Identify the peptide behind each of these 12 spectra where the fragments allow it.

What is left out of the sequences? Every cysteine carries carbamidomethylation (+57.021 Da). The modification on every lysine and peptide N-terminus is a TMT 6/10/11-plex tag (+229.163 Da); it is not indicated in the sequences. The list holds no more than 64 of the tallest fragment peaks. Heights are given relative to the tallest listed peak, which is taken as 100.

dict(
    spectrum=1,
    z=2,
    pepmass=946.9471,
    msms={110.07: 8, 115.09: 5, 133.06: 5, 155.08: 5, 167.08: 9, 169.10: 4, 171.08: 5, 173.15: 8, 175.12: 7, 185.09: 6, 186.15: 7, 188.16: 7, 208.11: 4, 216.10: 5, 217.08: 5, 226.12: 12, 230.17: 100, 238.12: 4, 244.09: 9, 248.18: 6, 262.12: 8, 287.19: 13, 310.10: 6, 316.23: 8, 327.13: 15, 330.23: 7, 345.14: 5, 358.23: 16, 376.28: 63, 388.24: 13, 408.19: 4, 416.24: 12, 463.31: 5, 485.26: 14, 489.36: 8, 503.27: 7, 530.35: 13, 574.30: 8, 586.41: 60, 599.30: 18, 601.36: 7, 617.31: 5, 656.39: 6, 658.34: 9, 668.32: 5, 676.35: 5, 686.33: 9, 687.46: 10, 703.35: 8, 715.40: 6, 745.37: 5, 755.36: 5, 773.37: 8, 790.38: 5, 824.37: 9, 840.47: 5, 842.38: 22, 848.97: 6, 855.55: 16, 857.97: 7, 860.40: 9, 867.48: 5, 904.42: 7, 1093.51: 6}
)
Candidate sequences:
* GESNS(ph)SS(ph)PATPIK - toss-up
* GESNSS(ph)S(ph)PATPIK - long shot
Fragment ions for the leading candidate: y1 = 376.28, y2 = 489.36, y3 = 586.41, y4 = 687.46, y6 = 855.55, b1 = 287.19, b2 = 416.24, b3 = 503.27, b4 = 617.31, b3-H2O = 485.26, b4-H2O = 599.30, b5-H3PO4 = 686.33, b6-H3PO4 = 773.37, a2 = 388.24, tag ion = 230.17

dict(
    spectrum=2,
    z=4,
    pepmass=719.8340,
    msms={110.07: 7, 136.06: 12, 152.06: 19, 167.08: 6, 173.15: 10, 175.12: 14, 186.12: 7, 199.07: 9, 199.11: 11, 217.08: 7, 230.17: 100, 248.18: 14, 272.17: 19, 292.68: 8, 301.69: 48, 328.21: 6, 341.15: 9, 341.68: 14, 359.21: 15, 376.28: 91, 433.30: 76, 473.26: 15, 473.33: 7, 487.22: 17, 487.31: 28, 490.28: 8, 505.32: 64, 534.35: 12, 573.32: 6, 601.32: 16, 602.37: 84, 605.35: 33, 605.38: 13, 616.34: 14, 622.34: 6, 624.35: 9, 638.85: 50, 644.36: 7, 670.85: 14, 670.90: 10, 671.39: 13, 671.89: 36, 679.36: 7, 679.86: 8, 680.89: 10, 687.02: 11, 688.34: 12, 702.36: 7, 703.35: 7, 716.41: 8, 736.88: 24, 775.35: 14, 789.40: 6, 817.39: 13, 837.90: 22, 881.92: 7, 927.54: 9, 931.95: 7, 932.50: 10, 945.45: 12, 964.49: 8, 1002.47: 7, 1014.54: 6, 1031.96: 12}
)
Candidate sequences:
* ENQSEGKGS(ph)DSDSEGDNPEK - very likely
* ENQSEGKGSDS(ph)DSEGDNPEK - long shot
* ENQSEGKGSDSDS(ph)EGDNPEK - long shot
Fragment ions for the leading candidate: y1 = 376.28, y2 = 505.32, y3 = 602.37, y3++ = 301.69, y4 = 716.41, b1 = 359.21, b2 = 473.26, b3 = 601.32, b4 = 688.34, b5 = 817.39, b7++ = 616.34, y2-H2O = 487.31, y3-H2O++ = 292.68, b9-H3PO4++ = 679.36, b10-H3PO4++ = 736.88, b12-H3PO4++ = 837.90, b16-H3PO4++ = 1031.96, a3 = 573.32, a5 = 789.40, int(SE-H2O) = 199.07, int(SE) = 217.08, int(NPE) = 341.15, tag ion = 230.17, b9-H3PO4++ isotope = 679.86

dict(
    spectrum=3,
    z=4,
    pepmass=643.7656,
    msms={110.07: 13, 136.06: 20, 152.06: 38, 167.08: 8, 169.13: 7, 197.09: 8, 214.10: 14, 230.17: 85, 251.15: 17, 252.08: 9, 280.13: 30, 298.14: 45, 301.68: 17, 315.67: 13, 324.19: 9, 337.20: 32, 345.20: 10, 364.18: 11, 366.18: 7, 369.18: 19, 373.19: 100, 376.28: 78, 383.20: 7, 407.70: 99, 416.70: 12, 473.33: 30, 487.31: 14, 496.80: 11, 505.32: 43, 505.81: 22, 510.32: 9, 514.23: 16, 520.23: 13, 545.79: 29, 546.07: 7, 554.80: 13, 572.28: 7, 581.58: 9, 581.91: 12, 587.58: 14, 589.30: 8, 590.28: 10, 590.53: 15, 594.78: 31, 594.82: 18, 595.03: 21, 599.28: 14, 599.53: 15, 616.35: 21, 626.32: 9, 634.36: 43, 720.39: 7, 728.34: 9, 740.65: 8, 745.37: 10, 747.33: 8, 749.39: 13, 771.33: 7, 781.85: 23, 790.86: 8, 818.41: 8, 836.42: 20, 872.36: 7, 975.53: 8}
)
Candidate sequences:
* DREDS(ph)PERCSDS(ph)DEEK - toss-up
* DREDS(ph)PERCS(ph)DSDEEK - long shot
Fragment ions for the leading candidate: y1 = 376.28, y2 = 505.32, y3 = 634.36, y4 = 749.39, b1 = 345.20, b2++ = 251.15, b3++ = 315.67, b4 = 745.37, b4++ = 373.19, y2-H2O = 487.31, y3-H2O = 616.35, y5-H3PO4 = 818.41, y11-H3PO4++ = 781.85, b4-NH3 = 728.34, b4-H2O++ = 364.18, b5-H3PO4++ = 407.70, int(PER) = 383.20, tag ion = 230.17

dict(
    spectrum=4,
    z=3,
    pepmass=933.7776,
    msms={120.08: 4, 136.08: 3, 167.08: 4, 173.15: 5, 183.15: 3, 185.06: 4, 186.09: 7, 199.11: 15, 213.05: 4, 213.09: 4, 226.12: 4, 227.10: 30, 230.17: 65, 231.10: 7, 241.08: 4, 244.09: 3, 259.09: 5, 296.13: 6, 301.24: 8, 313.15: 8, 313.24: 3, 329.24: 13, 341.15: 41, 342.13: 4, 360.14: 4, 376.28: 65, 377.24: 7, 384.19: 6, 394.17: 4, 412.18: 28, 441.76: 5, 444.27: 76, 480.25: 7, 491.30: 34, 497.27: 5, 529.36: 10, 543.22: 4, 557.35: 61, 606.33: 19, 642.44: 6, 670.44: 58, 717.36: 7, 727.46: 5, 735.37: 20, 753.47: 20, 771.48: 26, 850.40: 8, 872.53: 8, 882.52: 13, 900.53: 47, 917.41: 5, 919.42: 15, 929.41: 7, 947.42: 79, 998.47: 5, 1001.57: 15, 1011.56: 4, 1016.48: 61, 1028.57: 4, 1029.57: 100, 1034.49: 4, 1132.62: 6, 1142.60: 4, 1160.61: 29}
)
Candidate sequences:
* VDIITEEMPENALPS(ph)DEDDK via the M+1 peak - near certain
Fragment ions: y1 = 376.28, y2 = 491.30, y3 = 606.33, y4 = 735.37, y5 = 850.40, b1 = 329.24, b2 = 444.27, b3 = 557.35, b4 = 670.44, b5 = 771.48, b6 = 900.53, b7 = 1029.57, b8 = 1160.61, y4-H2O = 717.36, y6-H3PO4 = 919.42, y7-H3PO4 = 1016.48, b5-H2O = 753.47, b6-H2O = 882.52, b7-H2O = 1011.56, b8-H2O = 1142.60, a1 = 301.24, a3 = 529.36, a4 = 642.44, a6 = 872.53, a7 = 1001.57, a8 = 1132.62, int(NA) = 186.09, int(PE-CO) = 199.11, int(TE-H2O) = 213.09, int(PE) = 227.10, int(TE) = 231.10, int(EE-H2O) = 241.08, int(EN) = 244.09, int(EE) = 259.09, int(PEN) = 341.15, int(TEE-H2O) = 342.13, int(TEE) = 360.14, int(PENA) = 412.18, tag ion = 230.17

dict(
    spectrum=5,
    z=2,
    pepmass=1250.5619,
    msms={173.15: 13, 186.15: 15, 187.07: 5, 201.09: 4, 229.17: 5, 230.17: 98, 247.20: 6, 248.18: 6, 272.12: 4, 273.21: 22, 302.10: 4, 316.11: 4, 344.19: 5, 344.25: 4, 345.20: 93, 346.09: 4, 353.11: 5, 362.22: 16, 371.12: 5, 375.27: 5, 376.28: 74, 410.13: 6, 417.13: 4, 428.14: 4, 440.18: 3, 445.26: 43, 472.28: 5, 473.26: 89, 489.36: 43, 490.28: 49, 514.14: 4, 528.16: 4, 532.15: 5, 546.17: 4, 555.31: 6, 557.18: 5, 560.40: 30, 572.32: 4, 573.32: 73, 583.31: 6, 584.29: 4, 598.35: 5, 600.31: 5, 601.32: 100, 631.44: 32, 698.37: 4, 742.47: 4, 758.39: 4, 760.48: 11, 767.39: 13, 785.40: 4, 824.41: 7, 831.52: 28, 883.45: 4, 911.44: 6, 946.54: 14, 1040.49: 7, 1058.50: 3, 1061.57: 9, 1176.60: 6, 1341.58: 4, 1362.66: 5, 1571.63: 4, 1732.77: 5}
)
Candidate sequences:
* DQQPSGS(ph)EGEDDDAEAALK - likely
* DQQPS(ph)GSEGEDDDAEAALK - long shot
Fragment ions for the leading candidate: y1 = 376.28, y2 = 489.36, y3 = 560.40, y4 = 631.44, y5 = 760.48, y6 = 831.52, y7 = 946.54, y8 = 1061.57, y9 = 1176.60, y11 = 1362.66, b1 = 345.20, b2 = 473.26, b3 = 601.32, b4 = 698.37, b5 = 785.40, y5-H2O = 742.47, b3-H2O = 583.31, b3-NH3 = 584.29, b5-H2O = 767.39, b6-H2O = 824.41, b7-H3PO4 = 911.44, b8-H3PO4 = 1040.49, b11-H3PO4 = 1341.58, b13-H3PO4 = 1571.63, a2 = 445.26, a3 = 573.32, int(EG) = 187.07, int(AE) = 201.09, int(AEA) = 272.12, int(GED) = 302.10, int(EGE) = 316.11, int(DDD) = 346.09, int(GEDD) = 417.13, tag ion = 230.17

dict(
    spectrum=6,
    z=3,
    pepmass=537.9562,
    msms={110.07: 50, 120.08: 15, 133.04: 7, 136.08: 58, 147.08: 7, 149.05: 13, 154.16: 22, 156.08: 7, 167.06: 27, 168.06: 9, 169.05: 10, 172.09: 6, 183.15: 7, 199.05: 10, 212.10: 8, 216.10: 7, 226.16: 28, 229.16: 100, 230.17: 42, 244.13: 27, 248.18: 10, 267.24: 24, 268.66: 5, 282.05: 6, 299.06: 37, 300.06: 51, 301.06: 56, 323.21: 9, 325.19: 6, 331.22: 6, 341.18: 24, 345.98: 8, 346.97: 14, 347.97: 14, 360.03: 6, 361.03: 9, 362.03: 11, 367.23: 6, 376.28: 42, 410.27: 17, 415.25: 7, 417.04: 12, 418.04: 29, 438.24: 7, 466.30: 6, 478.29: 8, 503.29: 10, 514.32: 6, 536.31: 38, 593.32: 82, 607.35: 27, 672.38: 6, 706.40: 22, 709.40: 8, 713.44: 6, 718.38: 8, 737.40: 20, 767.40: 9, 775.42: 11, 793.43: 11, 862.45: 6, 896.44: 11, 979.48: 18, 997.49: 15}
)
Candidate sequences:
* AYQ(deam)ILS(ph)SYK - toss-up
* AYQ(deam)ILSS(ph)YK - long shot
* AYQ(deam)ILSSY(ph)K - long shot
Fragment ions for the leading candidate: y1 = 376.28, b3 = 593.32, b4 = 706.40, y8-H3PO4++ = 607.35, Imm-Y = 136.08, tag ion = 230.17

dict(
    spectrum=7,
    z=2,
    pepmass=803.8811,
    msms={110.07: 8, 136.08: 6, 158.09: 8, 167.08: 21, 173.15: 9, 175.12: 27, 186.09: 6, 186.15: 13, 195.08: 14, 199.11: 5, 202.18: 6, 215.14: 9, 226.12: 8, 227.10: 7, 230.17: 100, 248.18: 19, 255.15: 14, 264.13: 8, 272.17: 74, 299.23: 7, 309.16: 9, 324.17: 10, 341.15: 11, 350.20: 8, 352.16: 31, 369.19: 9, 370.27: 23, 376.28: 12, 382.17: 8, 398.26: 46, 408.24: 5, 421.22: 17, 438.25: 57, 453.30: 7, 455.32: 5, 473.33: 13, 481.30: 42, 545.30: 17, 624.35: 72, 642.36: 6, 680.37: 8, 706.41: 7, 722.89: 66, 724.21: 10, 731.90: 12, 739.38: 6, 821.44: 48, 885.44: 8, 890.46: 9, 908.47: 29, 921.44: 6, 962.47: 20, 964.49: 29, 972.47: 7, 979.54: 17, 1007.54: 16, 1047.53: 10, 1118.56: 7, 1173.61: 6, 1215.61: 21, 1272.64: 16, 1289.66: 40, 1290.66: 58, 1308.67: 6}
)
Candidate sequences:
* PAM(ox)PQDSVPS(ph)PR - near certain
Fragment ions: y1 = 175.12, y2 = 272.17, b2 = 398.26, b3 = 545.30, b6 = 885.44, b7 = 972.47, y1-NH3 = 158.09, y2-NH3 = 255.15, y4-H3PO4 = 438.25, y7-H3PO4 = 739.38, y9-H3PO4 = 964.49, b3-CH4SO = 481.30, b5-CH4SO = 706.41, b6-CH4SO = 821.44, b7-CH4SO = 908.47, b8-CH4SO = 1007.54, a1 = 299.23, a2 = 370.27, int(PQD) = 341.15, tag ion = 230.17

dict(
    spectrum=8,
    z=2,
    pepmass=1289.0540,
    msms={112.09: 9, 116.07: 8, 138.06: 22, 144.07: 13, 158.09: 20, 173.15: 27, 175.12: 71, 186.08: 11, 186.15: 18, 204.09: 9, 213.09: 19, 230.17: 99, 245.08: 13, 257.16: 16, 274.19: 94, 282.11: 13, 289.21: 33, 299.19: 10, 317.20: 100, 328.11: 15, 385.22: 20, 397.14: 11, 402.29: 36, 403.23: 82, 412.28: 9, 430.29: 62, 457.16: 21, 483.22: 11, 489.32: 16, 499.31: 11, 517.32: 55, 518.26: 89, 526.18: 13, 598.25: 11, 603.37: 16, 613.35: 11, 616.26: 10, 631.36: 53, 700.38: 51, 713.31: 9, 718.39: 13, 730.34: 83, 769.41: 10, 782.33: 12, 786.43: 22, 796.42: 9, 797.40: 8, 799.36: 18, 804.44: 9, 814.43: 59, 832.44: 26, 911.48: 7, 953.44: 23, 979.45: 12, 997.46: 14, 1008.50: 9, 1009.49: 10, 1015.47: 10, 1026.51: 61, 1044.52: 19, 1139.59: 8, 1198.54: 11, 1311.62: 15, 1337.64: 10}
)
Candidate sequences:
* SLSNSNPDIS(ph)GTPTS(ph)PDDEVR - toss-up
* SLSNSNPDISGT(ph)PTS(ph)PDDEVR - toss-up
* SLSNSNPDIS(ph)GT(ph)PTSPDDEVR - long shot
Fragment ions for the leading candidate: y1 = 175.12, y2 = 274.19, y3 = 403.23, y4 = 518.26, y6 = 730.34, b1 = 317.20, b2 = 430.29, b3 = 517.32, b4 = 631.36, b5 = 718.39, b6 = 832.44, b8 = 1044.52, y1-NH3 = 158.09, y2-NH3 = 257.16, y3-H2O = 385.22, y5-NH3 = 616.26, y6-NH3 = 713.31, y7-H3PO4 = 799.36, y9-H3PO4 = 997.46, b2-H2O = 412.28, b3-H2O = 499.31, b4-H2O = 613.35, b5-H2O = 700.38, b6-H2O = 814.43, b7-H2O = 911.48, b8-H2O = 1026.51, b9-H2O = 1139.59, a1 = 289.21, a2 = 402.29, a3 = 489.32, a4 = 603.37, a6 = 804.44, int(PD) = 213.09, int(DE) = 245.08, int(PDD) = 328.11, int(PDDE) = 457.16, Imm-R-NH3 = 112.09, tag ion = 230.17

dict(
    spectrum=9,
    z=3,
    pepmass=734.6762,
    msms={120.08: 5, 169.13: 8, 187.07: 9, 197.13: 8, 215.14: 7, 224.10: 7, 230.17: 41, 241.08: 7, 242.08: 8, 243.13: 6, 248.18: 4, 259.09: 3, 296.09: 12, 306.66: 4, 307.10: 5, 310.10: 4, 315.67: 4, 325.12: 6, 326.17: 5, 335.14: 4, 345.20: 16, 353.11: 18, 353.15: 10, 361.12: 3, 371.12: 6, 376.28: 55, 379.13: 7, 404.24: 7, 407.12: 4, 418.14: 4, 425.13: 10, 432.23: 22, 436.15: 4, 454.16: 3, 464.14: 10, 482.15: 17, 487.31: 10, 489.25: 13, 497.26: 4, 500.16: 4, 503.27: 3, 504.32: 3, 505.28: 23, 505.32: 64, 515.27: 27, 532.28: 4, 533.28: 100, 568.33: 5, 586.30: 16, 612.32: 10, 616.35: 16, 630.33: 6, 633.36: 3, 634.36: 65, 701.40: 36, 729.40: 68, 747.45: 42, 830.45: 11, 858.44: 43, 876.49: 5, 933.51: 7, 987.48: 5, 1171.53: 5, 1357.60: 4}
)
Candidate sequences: unknown

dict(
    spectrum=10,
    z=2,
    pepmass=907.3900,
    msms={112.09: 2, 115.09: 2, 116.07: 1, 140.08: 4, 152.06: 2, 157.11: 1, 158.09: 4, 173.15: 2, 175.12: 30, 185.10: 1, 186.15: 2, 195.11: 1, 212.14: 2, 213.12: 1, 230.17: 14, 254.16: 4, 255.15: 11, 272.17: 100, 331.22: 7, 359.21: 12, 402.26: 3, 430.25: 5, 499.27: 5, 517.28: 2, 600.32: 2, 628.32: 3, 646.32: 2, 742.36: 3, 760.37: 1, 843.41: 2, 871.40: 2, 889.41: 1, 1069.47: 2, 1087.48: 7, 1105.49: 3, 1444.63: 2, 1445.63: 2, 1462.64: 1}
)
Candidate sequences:
* EASENET(ph)DIEDPR - near certain
Fragment ions: y1 = 175.12, y2 = 272.17, b1 = 359.21, b2 = 430.25, b3 = 517.28, b4 = 646.32, b5 = 760.37, b6 = 889.41, y1-H2O = 157.11, y1-NH3 = 158.09, y2-H2O = 254.16, y2-NH3 = 255.15, b3-H2O = 499.27, b4-H2O = 628.32, b5-H2O = 742.36, b6-H2O = 871.40, b8-H3PO4 = 1087.48, b11-H3PO4 = 1444.63, a1 = 331.22, a2 = 402.26, Imm-R-NH3 = 112.09, tag ion = 230.17, b11-H3PO4 isotope = 1445.63

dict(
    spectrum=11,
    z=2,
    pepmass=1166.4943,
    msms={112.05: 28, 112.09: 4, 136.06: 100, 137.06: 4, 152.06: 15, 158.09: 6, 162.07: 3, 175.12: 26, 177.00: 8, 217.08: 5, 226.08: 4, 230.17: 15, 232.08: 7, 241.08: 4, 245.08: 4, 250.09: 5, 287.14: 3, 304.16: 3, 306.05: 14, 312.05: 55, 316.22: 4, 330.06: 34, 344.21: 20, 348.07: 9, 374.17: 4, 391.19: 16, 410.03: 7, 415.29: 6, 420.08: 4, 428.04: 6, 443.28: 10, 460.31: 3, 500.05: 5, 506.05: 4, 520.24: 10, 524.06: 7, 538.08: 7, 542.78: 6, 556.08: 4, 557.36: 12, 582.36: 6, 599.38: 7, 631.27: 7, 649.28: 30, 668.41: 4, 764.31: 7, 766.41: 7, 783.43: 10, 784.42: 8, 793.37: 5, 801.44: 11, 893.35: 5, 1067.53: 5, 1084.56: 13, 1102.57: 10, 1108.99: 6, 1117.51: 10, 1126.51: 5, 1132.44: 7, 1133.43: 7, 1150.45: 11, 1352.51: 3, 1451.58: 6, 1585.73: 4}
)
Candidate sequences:
* NVRS(ph)DVSDQEEDEESER - very likely
* NVRSDVS(ph)DQEEDEESER - long shot
Fragment ions for the leading candidate: y1 = 175.12, y2 = 304.16, y3 = 391.19, y4 = 520.24, y5 = 649.28, y6 = 764.31, y7 = 893.35, y9 = 1150.45, y11 = 1352.51, y12 = 1451.58, b1 = 344.21, b2 = 443.28, b3 = 599.38, y1-NH3 = 158.09, y2-NH3 = 287.14, y3-NH3 = 374.17, y5-H2O = 631.27, y9-H2O = 1132.44, y9-NH3 = 1133.43, b3-NH3 = 582.36, b4-H3PO4 = 668.41, b5-H3PO4 = 783.43, b8-H3PO4 = 1084.56, b8-H3PO4++ = 542.78, b12-H3PO4 = 1585.73, b12-H3PO4++ = 793.37, a1 = 316.22, a2 = 415.29, p-H3PO4++ = 1117.51, Imm-R-NH3 = 112.09, tag ion = 230.17

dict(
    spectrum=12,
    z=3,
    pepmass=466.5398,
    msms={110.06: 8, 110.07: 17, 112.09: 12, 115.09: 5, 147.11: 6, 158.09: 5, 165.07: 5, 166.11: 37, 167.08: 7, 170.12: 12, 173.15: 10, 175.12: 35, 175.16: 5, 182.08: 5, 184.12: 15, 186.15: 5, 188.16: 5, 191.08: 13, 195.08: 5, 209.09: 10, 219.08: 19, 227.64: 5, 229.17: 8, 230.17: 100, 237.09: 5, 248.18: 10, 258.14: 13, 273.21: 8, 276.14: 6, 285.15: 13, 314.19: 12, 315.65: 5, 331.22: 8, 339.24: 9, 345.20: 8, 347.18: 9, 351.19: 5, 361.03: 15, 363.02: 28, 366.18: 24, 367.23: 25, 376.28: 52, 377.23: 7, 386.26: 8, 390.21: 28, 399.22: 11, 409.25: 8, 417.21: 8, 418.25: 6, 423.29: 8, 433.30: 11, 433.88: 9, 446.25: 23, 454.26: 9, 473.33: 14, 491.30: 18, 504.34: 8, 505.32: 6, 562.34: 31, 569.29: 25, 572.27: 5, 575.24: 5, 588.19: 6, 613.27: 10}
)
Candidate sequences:
* HSDTDS(ph)DRR - very likely
Fragment ions: y1 = 175.12, y2 = 331.22, y2++ = 166.11, y3 = 446.25, b1 = 367.23, b1++ = 184.12, b2 = 454.26, b2++ = 227.64, b3 = 569.29, b3++ = 285.15, y1-NH3 = 158.09, y2-NH3 = 314.19, y4-H3PO4++ = 258.14, y5-H3PO4++ = 315.65, y6-H3PO4++ = 366.18, b3-H2O++ = 276.14, a1 = 339.24, p-H3PO4+++ = 433.88, Imm-H = 110.07, Imm-R-NH3 = 112.09, tag ion = 230.17

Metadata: The sample comes from Mus musculus. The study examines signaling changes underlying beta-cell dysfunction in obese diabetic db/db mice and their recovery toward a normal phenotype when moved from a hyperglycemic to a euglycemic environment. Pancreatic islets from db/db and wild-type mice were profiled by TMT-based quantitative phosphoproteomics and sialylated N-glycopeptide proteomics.